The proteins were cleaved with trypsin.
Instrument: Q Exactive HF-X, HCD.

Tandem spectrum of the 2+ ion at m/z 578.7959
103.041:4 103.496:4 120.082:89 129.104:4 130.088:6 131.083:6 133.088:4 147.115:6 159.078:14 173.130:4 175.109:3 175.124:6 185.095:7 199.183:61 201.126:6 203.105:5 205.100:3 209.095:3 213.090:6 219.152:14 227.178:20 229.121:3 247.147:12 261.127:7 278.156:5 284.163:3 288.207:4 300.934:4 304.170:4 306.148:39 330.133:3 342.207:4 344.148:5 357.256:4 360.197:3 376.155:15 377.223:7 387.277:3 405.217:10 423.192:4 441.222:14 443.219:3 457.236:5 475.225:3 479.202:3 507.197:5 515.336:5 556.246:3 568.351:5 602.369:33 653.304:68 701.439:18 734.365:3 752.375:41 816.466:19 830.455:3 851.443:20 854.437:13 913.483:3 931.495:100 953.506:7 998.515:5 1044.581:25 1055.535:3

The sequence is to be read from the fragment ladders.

The precursor, m/z 578.7959 with charge state 2+, has neutral mass 1155.577 Da.

With water plus a proton (19.018) as the starting point, the y ladder from the C-terminus reads:
y1 147.115: +128.097 = K
y2 278.156: +131.041 = M
y3 441.222: +163.066 = Y
y4 556.246: +115.024 = D
y5 653.304: +97.058 = P
y6 752.375: +99.071 = V
y7 851.443: +99.068 = V
y8 998.515: +147.072 = F
y9 1055.535: +57.020 = G
What remains between the final y ion and the whole peptide (MH+)? 101.05 = T

Starting from a proton (1.007), the b series reads from the N-terminus:
b2 159.078: +158.071 = a gap that fits A + S, or G + T (order open)
b3 306.148: +147.070 = F
b4 405.217: +99.069 = V

The spectrum is assigned to TGFVVPDYMK, calculated mass 1155.563 Da.

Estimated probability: 99%
Labelled peaks: 147.115: y_1, 278.156: y_2, 441.222: y_3, 556.246: y_4, 653.304: y_5, 752.375: y_6, 851.443: y_7, 998.515: y_8, 1055.535: y_9, 159.078: b_2, 306.148: b_3, 405.217: b_4, 129.104: y_1-H2O, 130.088: y_1-NH3, 261.127: y_2-NH3, 734.365: y_6-H2O, 131.083: a_2, 377.223: a_4, 185.095: internal-PD-CO, 205.100: internal-GF, 213.090: internal-PD, 219.152: internal-FV-CO, 247.147: internal-FV, 304.170: internal-GFV, 376.155: internal-PDY, 475.225: internal-VPDY, 507.197: internal-PDYM, 120.082: immonium F
Probably mixed in: ILDDVSQVLR [z=2] - 227.178: b_2, 288.207: y_2, 342.207: b_3, 387.277: y_3, 457.236: b_4, 515.336: y_4, 602.369: y_5, 701.439: y_6, 816.466: y_7, 931.495: y_8, 1044.581: y_9